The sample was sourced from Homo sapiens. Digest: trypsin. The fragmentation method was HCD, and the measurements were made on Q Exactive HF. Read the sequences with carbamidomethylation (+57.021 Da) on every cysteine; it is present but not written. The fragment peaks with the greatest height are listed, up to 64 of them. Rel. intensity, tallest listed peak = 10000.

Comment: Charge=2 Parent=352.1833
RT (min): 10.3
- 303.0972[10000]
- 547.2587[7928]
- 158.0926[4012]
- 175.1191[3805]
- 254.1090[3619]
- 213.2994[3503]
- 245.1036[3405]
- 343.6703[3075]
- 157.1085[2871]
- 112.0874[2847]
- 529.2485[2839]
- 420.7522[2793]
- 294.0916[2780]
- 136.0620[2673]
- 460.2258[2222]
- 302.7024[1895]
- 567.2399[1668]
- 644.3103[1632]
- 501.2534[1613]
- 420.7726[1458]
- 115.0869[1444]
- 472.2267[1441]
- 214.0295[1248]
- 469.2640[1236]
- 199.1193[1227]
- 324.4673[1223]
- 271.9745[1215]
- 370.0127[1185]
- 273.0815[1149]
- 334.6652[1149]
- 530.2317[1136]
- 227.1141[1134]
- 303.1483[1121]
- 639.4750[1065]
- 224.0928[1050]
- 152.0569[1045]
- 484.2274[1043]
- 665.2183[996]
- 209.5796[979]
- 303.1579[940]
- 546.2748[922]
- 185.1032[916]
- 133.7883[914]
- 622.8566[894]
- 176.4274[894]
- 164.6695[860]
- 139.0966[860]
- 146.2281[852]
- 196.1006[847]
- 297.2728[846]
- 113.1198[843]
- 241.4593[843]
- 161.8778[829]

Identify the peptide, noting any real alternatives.
RSGGGGGR
Reliability: very high

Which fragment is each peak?
175.1191 y1 | 460.2258 y6 | 547.2587 y7 | 472.2267 b6 | 529.2485 b7 | 157.1085 y1-H2O | 158.0926 y1-NH3 | 530.2317 y7-NH3 | 227.1141 b2-NH3 | 501.2534 a7 | 343.6703 prec-NH3^2 | 112.0874 Imm-R-NH3

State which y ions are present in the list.
y1, y6 and y7.

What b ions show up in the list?
b6 and b7.